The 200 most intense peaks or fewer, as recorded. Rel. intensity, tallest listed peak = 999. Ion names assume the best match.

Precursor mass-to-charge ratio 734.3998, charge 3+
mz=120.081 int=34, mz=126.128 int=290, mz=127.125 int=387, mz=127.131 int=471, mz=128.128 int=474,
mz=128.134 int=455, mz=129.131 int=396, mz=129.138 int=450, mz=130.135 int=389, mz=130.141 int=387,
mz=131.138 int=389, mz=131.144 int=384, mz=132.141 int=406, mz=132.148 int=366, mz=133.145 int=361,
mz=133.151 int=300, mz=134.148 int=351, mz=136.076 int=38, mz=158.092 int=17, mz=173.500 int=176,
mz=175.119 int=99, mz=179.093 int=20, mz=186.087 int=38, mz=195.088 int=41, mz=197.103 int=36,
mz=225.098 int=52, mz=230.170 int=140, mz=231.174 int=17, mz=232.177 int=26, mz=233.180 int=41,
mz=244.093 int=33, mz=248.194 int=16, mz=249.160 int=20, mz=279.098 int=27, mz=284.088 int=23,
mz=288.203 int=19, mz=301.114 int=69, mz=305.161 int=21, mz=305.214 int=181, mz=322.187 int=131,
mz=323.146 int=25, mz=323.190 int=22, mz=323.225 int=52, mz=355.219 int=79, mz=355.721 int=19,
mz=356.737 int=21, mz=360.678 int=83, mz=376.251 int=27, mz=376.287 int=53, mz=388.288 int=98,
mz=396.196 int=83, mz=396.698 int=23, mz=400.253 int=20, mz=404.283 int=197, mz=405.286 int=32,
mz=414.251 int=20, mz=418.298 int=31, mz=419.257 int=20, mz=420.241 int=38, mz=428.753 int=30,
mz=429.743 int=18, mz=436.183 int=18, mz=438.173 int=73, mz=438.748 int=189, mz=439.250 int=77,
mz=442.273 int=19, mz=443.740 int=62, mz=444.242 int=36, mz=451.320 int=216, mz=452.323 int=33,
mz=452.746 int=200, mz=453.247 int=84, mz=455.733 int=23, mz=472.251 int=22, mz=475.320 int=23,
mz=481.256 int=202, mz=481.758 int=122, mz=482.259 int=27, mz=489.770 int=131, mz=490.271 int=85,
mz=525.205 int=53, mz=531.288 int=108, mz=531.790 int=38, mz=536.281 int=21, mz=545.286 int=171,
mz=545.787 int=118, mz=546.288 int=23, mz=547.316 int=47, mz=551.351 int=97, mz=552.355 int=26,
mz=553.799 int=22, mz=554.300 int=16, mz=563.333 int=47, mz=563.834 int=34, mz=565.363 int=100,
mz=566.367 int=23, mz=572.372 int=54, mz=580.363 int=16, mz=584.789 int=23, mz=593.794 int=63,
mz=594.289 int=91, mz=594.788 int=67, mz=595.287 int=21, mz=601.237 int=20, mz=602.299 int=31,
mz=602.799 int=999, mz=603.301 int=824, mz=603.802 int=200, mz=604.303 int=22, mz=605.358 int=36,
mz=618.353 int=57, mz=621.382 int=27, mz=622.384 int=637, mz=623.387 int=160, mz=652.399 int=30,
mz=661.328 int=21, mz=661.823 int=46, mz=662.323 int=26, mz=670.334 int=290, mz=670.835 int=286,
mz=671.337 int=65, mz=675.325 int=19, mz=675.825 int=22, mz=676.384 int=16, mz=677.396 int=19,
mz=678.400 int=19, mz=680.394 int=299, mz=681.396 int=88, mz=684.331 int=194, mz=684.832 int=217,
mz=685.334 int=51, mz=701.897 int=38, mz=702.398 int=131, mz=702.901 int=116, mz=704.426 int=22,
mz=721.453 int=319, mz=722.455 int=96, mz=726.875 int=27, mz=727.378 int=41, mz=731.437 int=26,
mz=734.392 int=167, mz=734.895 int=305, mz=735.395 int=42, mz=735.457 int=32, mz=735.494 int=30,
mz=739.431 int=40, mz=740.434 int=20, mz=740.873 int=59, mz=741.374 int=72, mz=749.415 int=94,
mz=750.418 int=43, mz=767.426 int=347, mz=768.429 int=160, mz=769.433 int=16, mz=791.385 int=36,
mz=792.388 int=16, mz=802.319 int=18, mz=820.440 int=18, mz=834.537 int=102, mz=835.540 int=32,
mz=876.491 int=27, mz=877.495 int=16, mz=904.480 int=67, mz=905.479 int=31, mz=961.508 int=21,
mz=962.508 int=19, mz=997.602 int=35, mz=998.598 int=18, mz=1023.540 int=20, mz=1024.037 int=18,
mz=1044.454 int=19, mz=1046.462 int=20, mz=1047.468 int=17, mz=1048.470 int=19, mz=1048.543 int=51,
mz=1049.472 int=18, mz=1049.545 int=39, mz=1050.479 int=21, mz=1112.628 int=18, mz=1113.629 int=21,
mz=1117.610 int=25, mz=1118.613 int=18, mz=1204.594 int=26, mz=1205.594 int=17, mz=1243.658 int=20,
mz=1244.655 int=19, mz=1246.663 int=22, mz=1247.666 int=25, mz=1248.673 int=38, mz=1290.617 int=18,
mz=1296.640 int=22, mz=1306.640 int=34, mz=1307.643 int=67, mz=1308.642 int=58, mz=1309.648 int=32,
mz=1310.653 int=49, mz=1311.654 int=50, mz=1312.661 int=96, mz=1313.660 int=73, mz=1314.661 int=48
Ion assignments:
- 451.320: y1 +K[+304.2071]
- 565.363: y2 +N
- 622.384: y3 +G
- 721.453: y4 +V
- 834.537: y5 +L
- 997.602: y6 +Y
- 1112.628: y7 +D
- 404.283: b1 +[+304.2071]-V
- 551.351: b2 +F
- 680.394: b3 +E
- 767.426: b4 +S
- 904.480: b5 +H
- 452.746: b5 2+
- 961.508: b6 +G
- 481.256: b6 2+
- 545.286: b7 2+ +Q
- 1204.594: b8 +D
- 602.799: b8 2+
- 684.331: b9 2+ +Y
- 740.873: b10 2+ +L
- 605.358: y3-NH3
- 704.426: y4-NH3
- 749.415: b4-H2O
- 443.740: b5-H2O 2+
- 472.251: b6-H2O 2+
- 536.281: b7-H2O 2+
- 593.794: b8-H2O 2+
- 594.289: b8-NH3 2+
- 675.325: b9-H2O 2+
- 376.287: a1
- 652.399: a3
- 739.431: a4
- 876.491: a5
- 158.092: int(GQ-CO)
- 186.087: int(GQ)
- 195.088: int(HG)
- 197.103: int(SH-CO)
- 225.098: int(SH)
- 244.093: int(QD)
- 279.098: int(DY)
- 301.114: int(GQD)
- 323.146: int(HGQ)
- 438.173: int(HGQD)
- 120.081: immonium F
- 136.076: immonium Y
- 305.214: intact tag
- 126.128: reporter
- 127.125: reporter
- 127.131: reporter
- 128.128: reporter
- 128.134: reporter
- 129.131: reporter
- 129.138: reporter
- 130.135: reporter
- 130.141: reporter
- 131.138: reporter
- 131.144: reporter
- 132.141: reporter
- 132.148: reporter
- 133.145: reporter
- 133.151: reporter
- 134.148: reporter
- 405.286: b1 13C
- 444.242: b5-H2O 2+ 13C
- 452.323: y1 13C
- 453.247: b5 2+ 13C
- 481.758: b6 2+ 13C
- 482.259: b6 2+ 13C2
- 545.787: b7 2+ 13C
- 546.288: b7 2+ 13C2
- 552.355: b2 13C
- 566.367: y2 13C
- 594.788: b8-NH3 2+ 13C
- 595.287: b8-NH3 2+ 13C2
- 603.301: b8 2+ 13C
- 603.802: b8 2+ 13C2
- 604.303: b8 2+ 13C3
- 623.387: y3 13C
- 675.825: b9-H2O 2+ 13C
- 681.396: b3 13C
- 684.832: b9 2+ 13C
- 685.334: b9 2+ 13C2
- 722.455: y4 13C
- 740.434: a4 13C
- 741.374: b10 2+ 13C
- 750.418: b4-H2O 13C
- 768.429: b4 13C
- 769.433: b4 13C2
- 835.540: y5 13C
- 877.495: a5 13C
- 905.479: b5 13C
- 962.508: b6 13C
- 998.598: y6 13C
- 1113.629: y7 13C
- 1205.594: b8 13C
Assignment: [+304.2071]-VFESHGQDYLVGNK[+304.2071], confident, 99%
PTMs: a TMTpro tag on the N-terminus and a TMTpro tag on K14
Formula: C87[13C]14H155N21[15N]4O29
Calculated mass: 2200.1774 Da
Bond coverage: 13 of 13
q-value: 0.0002
Protein: Glutathione S-transferase A6 (Gsta6, Q6AXY0)

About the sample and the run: The sample comes from Rattus norvegicus. Conditions of this sample: material: whole brain. Digestion protease: trypsin. Recorded with HCD fragmentation (instrument: Orbitrap Fusion).